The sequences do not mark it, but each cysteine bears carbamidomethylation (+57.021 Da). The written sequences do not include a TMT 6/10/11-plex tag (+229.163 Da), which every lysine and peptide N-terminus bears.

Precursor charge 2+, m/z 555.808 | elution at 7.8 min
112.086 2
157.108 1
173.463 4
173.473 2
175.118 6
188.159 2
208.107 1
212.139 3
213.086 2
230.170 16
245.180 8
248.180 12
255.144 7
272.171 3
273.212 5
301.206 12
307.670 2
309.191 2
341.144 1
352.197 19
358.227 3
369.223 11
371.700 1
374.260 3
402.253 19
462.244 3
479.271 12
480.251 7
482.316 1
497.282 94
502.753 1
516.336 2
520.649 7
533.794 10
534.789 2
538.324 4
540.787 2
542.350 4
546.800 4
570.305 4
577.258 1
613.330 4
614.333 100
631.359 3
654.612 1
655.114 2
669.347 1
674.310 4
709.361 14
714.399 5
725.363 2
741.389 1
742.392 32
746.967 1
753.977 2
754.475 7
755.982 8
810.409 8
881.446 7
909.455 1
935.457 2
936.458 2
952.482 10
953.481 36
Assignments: 175.118 y1 +R, 272.171 y2 +P, 369.223 y3 +P, 497.282 y4 +Q, 709.361 y6 +PD, 810.409 y7 +T, 301.206 b1 +A, 402.253 b2 +T, 614.333 b4 +PD, 742.392 b5 +Q, 157.108 y1-H2O, 255.144 y2-NH3, 352.197 y3-NH3, 479.271 y4-H2O, 480.251 y4-NH3, 725.363 b5-NH3, 273.212 a1, 374.260 a2, 714.399 a5, 546.800 parent-H2O++, 213.086 PD internal, 341.144 PDQ internal, 112.086 R-NH3 immonium, 230.170 whole tag
Hits:
* ATPDQPPR | 99%
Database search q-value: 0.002 | Protein: Uncharacterized protein (CTHT_0045800, G0S9G5) | Protein positions: 22-29 | Organism: Chaetomium thermophilum | Neutral mass: 1109.601 Da | Peptide ends: one end was not made by the enzyme

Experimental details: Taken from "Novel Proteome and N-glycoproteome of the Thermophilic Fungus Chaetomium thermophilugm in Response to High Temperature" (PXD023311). The sample analysed here came from Thermochaetoides thermophila. Sample details: strain: CGMCC 3.17990; material: mycelium; medium: CCM medium; time: 3 days growth; temperature: 30, 50 and 55 °C mixed in one TMT set; fraction: 8. The digesting enzyme was trypsin. The peptide ions were fragmented by HCD; the mass spectrometer was Q Exactive Plus.